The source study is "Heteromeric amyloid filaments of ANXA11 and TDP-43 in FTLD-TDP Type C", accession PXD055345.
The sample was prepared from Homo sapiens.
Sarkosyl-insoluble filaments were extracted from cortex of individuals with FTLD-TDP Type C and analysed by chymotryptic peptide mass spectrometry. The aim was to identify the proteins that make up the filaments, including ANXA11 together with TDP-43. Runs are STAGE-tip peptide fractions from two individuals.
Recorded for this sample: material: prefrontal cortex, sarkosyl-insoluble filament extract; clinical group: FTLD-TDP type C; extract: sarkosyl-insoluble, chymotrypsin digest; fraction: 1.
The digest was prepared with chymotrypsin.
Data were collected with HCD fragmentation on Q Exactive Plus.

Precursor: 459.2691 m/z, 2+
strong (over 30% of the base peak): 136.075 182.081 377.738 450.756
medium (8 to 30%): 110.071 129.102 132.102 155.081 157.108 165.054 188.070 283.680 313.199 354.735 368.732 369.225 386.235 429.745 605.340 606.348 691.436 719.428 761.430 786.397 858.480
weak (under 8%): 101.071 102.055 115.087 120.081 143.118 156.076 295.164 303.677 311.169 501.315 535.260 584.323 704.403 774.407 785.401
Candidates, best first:
1. RGVPRGLY | very high, 99%
Calculated mass: 916.5243 Da; Explained intensity: 45%; Bonds covered: 6 of 7; From protein: Dihydropyrimidinase-related protein 2 (DPYSL2, Q16555); Residues: 492-499; Species: Homo sapiens
Fragment matches: 182.081 (y1) | 295.164 (y2) | 605.340 (y5) | 704.403 (y6) | 761.430 (y7) | 313.199 (b3) | 283.680 (b5^2) | 368.732 (b7^2) | 606.348 (b6-NH3) | 303.677 (b6-NH3^2) | 719.428 (b7-NH3) | 450.756 (prec-NH3^2) | 136.075 (Y immonium)